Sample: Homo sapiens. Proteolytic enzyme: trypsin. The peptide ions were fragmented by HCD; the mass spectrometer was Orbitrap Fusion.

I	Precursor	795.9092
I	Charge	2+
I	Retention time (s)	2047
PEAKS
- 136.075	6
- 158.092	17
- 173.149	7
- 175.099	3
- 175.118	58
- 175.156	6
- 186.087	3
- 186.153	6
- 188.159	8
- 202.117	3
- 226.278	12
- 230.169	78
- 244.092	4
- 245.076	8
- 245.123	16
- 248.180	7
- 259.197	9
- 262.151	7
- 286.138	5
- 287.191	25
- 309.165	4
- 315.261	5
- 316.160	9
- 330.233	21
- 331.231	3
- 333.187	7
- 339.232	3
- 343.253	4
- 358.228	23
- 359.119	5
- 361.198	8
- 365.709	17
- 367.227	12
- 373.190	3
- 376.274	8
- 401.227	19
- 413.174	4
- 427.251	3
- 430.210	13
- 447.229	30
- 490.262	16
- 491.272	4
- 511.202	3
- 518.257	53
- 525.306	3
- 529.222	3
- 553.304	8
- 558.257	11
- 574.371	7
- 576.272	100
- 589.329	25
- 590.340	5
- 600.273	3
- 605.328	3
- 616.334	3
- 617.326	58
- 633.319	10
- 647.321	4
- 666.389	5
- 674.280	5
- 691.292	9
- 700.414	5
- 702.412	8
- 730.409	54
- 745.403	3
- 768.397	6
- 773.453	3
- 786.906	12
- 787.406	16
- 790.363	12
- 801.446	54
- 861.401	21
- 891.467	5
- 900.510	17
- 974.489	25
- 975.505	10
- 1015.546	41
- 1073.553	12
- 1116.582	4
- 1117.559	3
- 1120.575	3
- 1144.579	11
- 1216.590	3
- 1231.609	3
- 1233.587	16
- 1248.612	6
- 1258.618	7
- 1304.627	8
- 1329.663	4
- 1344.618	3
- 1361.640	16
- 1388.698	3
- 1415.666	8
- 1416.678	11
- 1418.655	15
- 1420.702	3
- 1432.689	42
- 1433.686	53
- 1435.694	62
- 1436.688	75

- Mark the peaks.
  175.118 y1, 262.151 y2, 333.187 y3, 447.229 y4, 576.272 y5, 691.292 y6, 790.363 y7, 861.401 y8, 974.489 y9, 1073.553 y10, 1233.587 y11, 1304.627 y12, 287.191 b1, 358.228 b2, 518.257 b3, 617.326 b4, 730.409 b5, 801.446 b6, 900.510 b7, 1015.546 b8, 1144.579 b9, 1258.618 b10, 1329.663 b11, 1416.678 b12, 158.092 y1-NH3, 245.123 y2-NH3, 316.160 y3-NH3, 558.257 y5-H2O, 259.197 a1, 330.233 a2, 490.262 a3, 589.329 a4, 702.412 a5, 773.453 a6, 1116.582 a9, 1388.698 a12, 786.906 p-H2O 2+, 186.087 internal-NA, 244.092 internal-EN, 245.076 internal-DE, 286.138 internal-AVD, 359.119 internal-DEN, 373.190 internal-C[+57.0215]VL, 230.169 cleaved tag, 787.406 p-H2O 2+ isotope

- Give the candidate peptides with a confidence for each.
  [+229.1629]-GAC[+57.0215]VLAVDENASR, probability 0.99

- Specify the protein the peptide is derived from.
  Serine/threonine-protein phosphatase 6 regulatory ankyrin repeat subunit B (ANKRD44, Q8N8A2), residues 965 to 977.